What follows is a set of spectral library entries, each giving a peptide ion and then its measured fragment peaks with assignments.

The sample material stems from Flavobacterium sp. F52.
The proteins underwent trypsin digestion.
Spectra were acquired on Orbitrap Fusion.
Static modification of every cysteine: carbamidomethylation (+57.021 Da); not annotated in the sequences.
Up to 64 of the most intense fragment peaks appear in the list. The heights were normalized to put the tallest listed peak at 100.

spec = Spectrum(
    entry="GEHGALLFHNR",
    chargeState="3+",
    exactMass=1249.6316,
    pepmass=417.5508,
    peaks={213.618: (5, "y_3++"), 242.153: 7, 249.106: 4, 266.127: 5, 268.107: 4, 272.138: (6, "y_2-NH3"), 287.148: (14, "y_4++"), 289.161: (22, "y_2"), 306.118: (5, "b_3-H2O"), 324.131: (11, "b_3"), 343.685: (4, "y_5++"), 344.185: 4, 354.155: 4, 355.529: (13, "y_9+++"), 355.864: (14, "y_9+++ 13C"), 361.206: 6, 377.158: 4, 379.210: (27, "internal-HGAL"), 381.152: (5, "b_4"), 382.170: 4, 396.896: 5, 398.215: (4, "internal-LFH"), 399.213: 6, 400.210: 4, 409.197: (8, "y_3-NH3"), 424.192: (7, "a_5"), 425.189: 5, 426.220: (95, "y_3"), 428.255: 4, 448.224: 4, 450.205: 5, 452.187: (32, "b_5"), 461.749: 4, 464.258: (4, "y_8++"), 464.298: 7, 482.768: 41, 492.290: 9, 500.284: 5, 514.767: 13, 515.280: 4, 520.255: 7, 531.251: 27, 532.787: (12, "y_9++"), 537.277: (19, "a_6"), 538.269: 9, 547.261: (8, "b_6-H2O"), 556.259: (12, "y_4-NH3"), 565.271: (50, "b_6"), 573.287: (100, "y_4"), 574.323: 5, 590.315: 4, 601.257: 4, 608.416: 4, 639.358: 6, 650.287: 7, 650.356: (5, "a_7"), 661.349: 8, 678.354: (16, "b_7"), 686.372: (25, "y_5"), 687.311: 4, 721.321: 6, 760.392: 5, 799.447: (6, "y_6"), 927.515: (11, "y_8")}
)
Confidence: 99%